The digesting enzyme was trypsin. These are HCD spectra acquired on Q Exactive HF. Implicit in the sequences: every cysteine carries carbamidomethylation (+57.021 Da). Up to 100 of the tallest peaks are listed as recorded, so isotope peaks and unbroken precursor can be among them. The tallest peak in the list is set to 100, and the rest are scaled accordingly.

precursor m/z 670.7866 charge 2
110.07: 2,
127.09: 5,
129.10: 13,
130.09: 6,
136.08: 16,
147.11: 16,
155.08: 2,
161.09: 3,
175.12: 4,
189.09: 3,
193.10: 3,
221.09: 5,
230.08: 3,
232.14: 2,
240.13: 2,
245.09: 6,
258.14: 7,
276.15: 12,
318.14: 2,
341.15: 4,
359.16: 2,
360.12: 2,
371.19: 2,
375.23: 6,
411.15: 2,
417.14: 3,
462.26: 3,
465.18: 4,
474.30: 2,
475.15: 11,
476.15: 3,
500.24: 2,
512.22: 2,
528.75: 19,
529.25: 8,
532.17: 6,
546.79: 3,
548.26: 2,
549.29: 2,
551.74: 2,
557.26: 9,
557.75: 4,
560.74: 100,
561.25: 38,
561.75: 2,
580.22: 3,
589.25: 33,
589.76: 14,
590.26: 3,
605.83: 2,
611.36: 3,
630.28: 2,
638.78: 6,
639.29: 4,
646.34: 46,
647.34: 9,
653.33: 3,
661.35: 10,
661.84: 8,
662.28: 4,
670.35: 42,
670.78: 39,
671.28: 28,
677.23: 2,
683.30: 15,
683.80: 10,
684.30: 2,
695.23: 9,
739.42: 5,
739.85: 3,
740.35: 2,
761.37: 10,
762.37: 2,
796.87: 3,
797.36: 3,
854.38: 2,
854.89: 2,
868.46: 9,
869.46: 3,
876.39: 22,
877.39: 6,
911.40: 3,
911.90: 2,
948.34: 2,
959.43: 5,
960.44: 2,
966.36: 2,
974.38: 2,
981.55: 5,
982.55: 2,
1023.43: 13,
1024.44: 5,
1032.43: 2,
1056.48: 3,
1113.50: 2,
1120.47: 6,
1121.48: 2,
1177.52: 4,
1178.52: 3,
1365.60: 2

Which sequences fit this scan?
* YGPM(+15.99)DDPSSVEK | 0.99

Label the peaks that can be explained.
560.74 [y10++] | 646.34 [y6+] | 561.25 [y10++ 13C] | 589.25 [y11++] | 876.39 [y8+] | 528.75 [y10-CH4SO++] | 136.08 [immonium Y] | 147.11 [y1+] | 589.76 [y11++ 13C] | 1023.43 [y9+] | 129.10 [y1-H2O+] | 276.15 [y2+] | 475.15 [internal PM(+15.99)DD] | 761.37 [y7+] | 695.23 [b6+] | 557.26 [y11-CH4SO++] | 647.34 [y6+ 13C] | 529.25 [y10-CH4SO++ 13C] | 258.14 [y2-H2O+] | 375.23 [y3+] | 130.09 [y1-NH3+] | 638.78 [precursor-CH4SO++] | 1120.47 [y10+] | 877.39 [y8+ 13C] | 245.09 [internal PM(+15.99)] | 959.43 [y9-CH4SO+] | 1024.44 [y9+ 13C] | 221.09 [b2+] | 127.09 [internal GP-CO] | 662.28 [precursor-NH3++] | 465.18 [b4+] | 639.29 [precursor-CH4SO++ 13C] | 462.26 [y4+] | 417.14 [internal GPM(+15.99)D] | 193.10 [a2+] | 1056.48 [y10-CH4SO+] | 476.15 [internal PM(+15.99)DD 13C] | 155.08 [internal GP] | 561.75 [y10++ 13C2] | 551.74 [y10-H2O++] | 1121.48 [y10+ 13C] | 960.44 [y9-CH4SO+ 13C] | 762.37 [y7+ 13C] | 318.14 [b3+] | 966.36 [b9+] | 948.34 [b9-H2O+] | 677.23 [b6-H2O+] | 360.12 [internal PM(+15.99)D] | 512.22 [y9++] | 1113.50 [y11-CH4SO+] | 500.24 [internal PSSVE] | 371.19 [internal PSSV] | 549.29 [y5+]
Likely interfering peptide: ETQIEQHVTVR (2+, m/z 670.36): 175.12 [y1+] | 359.16 [b3+] | 474.30 [y4+] | 739.42 [y6+] | 868.46 [y7+] | 981.55 [y8+]